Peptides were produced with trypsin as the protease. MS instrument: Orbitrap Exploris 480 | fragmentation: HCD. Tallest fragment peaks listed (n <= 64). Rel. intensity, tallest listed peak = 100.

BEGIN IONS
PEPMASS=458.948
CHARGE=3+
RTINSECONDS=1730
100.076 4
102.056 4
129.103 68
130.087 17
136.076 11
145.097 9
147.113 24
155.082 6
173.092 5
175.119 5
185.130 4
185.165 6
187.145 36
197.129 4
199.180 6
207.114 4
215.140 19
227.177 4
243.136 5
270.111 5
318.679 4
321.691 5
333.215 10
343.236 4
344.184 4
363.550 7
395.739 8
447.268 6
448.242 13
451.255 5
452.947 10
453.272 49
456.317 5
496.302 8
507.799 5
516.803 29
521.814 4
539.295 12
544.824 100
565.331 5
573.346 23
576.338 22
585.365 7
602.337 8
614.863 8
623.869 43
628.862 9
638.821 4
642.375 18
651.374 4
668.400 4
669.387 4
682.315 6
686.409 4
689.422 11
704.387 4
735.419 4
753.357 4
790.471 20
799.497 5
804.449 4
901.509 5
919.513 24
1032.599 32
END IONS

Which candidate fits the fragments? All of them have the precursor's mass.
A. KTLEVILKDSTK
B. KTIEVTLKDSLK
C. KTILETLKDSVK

Option C: KTILETLKDSVK. For the b and y ions, the match counts are 7 for A, 7 for B and 20 for C.

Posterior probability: 99%
Annotated peaks: immonium E (102.06) | y1-H2O (129.10) | y1-NH3 (130.09) | y1 (147.11) | int. TI-CO (187.15) | int. TI-H2O (197.13) | int. IL-CO (199.18) | int. TI (215.14) | int. IL (227.18) | int. LE (243.14) | y3 (333.22) | b3 (343.24) | int. LET (344.18) | y7 2+ (395.74) | y4 (448.24) | y8-H2O 2+ (451.26) | p-H2O 3+ (452.95) | p-NH3 3+ (453.27) | b4 (456.32) | y9-H2O 2+ (507.80) | y9 2+ (516.80) | b9 2+ (521.81) | b10 2+ (565.33) | y10 2+ (573.35) | y5 (576.34) | b5 (585.37) | b11 2+ (614.86) | y11 2+ (623.87) | b6-H2O (668.40) | b6-NH3 (669.39) | b6 (686.41) | y6 (689.42) | y7 (790.47) | b7 (799.50) | y8-H2O (901.51) | y8 (919.51) | y9 (1032.60)